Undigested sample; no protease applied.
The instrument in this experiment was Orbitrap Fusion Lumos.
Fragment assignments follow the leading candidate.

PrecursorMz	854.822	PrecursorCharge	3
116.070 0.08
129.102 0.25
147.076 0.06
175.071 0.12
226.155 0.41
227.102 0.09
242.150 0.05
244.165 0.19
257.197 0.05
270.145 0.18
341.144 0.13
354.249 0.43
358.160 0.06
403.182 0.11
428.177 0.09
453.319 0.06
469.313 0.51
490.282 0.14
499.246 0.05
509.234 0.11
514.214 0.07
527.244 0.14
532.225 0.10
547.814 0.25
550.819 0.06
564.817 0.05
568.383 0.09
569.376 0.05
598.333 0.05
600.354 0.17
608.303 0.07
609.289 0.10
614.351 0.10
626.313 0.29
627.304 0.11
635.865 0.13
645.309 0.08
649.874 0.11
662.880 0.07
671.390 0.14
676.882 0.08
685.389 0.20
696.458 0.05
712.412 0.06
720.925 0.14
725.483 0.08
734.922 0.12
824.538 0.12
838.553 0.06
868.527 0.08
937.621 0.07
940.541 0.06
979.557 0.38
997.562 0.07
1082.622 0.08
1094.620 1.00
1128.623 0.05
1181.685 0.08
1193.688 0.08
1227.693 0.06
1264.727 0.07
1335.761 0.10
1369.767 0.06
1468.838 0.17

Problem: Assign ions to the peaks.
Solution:
mz,ion
116.070,y1
244.165,y2
469.313,y4
568.383,y5
868.527,y8
997.562,y9
1094.620,y10
547.814,y10++
1193.688,y11
1264.727,y12
1335.761,y13
175.071,b2
403.182,b4
532.225,b5
645.309,b6
1128.623,b10
564.817,b10++
1227.693,b11
614.351,b11++
649.874,b12++
1369.767,b13
685.389,b13++
1468.838,b14
734.922,b14++
226.155,y2-H2O
354.249,y3-H2O
979.557,y9-H2O
490.282,y9-H2O++
270.145,b3-H2O
514.214,b5-H2O
627.304,b6-H2O
147.076,a2
227.102,int PE
242.150,int VAA
257.197,int KK
341.144,int PEN
358.160,int LDE
428.177,int PENS
453.319,int VPKK
527.244,int PENSV
626.313,int PENSVV

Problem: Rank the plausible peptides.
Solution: SSLDELKKNLVAAVPENSVVPKKP 99%

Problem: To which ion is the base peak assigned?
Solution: The peak at m/z 1094.620 is y10: the last 10 residues (PENSVVPKKP), charge 1+.

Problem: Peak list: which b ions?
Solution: b2, b4, b5, b6, b10, b11, b12, b13 and b14.